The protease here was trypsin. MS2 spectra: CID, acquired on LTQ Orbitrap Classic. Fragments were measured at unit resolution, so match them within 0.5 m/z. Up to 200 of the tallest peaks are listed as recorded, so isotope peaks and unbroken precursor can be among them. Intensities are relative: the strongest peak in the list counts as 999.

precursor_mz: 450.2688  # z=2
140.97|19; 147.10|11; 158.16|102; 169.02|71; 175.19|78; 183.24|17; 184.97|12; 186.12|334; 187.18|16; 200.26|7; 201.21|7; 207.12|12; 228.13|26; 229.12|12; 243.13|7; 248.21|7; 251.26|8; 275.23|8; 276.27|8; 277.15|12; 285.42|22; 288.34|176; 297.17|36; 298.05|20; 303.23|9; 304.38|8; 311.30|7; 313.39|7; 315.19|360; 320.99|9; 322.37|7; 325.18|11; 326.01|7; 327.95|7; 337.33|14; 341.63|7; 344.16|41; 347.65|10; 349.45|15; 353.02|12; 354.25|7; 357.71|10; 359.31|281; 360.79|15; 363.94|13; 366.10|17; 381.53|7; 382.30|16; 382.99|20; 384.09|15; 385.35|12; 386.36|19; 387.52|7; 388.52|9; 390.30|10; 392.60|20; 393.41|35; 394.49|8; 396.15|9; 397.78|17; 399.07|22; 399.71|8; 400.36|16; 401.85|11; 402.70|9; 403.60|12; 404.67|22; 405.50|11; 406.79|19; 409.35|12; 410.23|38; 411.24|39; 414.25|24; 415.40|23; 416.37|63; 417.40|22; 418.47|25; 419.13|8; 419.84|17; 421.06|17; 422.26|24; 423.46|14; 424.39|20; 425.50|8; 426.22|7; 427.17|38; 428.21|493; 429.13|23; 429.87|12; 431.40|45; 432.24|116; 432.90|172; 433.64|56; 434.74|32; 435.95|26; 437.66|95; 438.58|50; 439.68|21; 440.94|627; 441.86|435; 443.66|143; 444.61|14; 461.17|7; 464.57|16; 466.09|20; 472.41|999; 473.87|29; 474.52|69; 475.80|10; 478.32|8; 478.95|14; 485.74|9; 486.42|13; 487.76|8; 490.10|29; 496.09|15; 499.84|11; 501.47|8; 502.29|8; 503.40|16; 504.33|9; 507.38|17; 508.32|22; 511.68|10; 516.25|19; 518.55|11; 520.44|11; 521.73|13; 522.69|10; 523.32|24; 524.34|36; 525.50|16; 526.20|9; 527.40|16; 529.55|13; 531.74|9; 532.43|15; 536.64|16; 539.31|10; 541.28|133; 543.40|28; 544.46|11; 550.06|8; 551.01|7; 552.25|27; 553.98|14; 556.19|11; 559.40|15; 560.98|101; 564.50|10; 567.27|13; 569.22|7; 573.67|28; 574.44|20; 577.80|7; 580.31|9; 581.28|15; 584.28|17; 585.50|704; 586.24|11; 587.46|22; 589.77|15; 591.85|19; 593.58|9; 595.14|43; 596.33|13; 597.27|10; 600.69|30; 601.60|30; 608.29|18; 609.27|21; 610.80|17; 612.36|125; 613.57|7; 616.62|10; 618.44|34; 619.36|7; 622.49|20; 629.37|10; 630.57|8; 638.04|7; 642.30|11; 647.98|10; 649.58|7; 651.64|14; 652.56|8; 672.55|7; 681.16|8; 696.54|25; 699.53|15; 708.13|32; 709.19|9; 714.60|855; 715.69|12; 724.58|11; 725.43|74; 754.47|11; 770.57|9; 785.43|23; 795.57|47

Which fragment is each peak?
158.16 is a2 or y1-NH3 | 169.02 is b2-NH3 | 175.19 is y1 | 186.12 is b2 | 288.34 is y2 | 297.17 is b3-H2O | 315.19 is b3 | 359.31 is y3 | 410.23 is b4-H2O | 411.24 is b4-NH3 | 428.21 is b4 | 429.13 is b4 isotope | 440.94 is p-H2O++ | 472.41 is y4 | 523.32 is b5-H2O | 524.34 is b5-NH3 | 525.50 is b5-NH3 isotope | 541.28 is b5 | 585.50 is y5 | 612.36 is b6 | 696.54 is y6-H2O | 714.60 is y6 | 715.69 is y6 isotope | 725.43 is b7

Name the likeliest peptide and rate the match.
1. NAEIIAIR	firm

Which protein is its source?
Activator of Hsp90 ATPase homolog 1-like protein (BatF92_36470, A0A0P0FJ91), residues 56 to 63.

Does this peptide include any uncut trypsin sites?
It has none.

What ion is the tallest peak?
m/z 472.41 is assigned as y4, that is, the last 4 residues (IAIR), charge 1+.